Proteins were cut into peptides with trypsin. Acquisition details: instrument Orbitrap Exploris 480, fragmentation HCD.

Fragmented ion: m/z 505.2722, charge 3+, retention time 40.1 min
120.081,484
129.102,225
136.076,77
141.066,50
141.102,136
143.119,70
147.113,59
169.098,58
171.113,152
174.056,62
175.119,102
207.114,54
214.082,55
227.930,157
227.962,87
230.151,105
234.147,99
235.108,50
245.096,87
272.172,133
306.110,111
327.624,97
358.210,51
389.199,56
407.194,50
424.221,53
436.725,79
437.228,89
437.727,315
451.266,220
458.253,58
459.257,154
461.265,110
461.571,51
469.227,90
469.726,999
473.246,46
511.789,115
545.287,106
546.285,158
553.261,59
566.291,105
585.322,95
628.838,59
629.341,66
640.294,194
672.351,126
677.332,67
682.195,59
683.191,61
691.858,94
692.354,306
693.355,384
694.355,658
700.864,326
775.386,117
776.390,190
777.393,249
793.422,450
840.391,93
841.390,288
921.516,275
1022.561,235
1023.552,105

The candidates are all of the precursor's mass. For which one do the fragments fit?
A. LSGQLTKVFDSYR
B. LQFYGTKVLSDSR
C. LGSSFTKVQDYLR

LGSSFTKVQDYLR (C).

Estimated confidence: 99%
Explained peaks: 175.119 y1, 451.266 y3, 566.291 y4, 694.355 y5, 793.422 y6, 921.516 y7, 461.265 y7^2, 1022.561 y8, 511.789 y8^2, 585.322 y9^2, 628.838 y10^2, 672.351 y11^2, 700.864 y12^2, 171.113 b2, 677.332 y5-NH3, 776.390 y6-NH3, 691.858 y12-H2O^2, 692.354 y12-NH3^2, 143.119 a2, 230.151 a3, 207.114 internal SF-CO, 235.108 internal SF, 120.081 imm. F, 136.076 imm. Y, 629.341 y10^2 M+1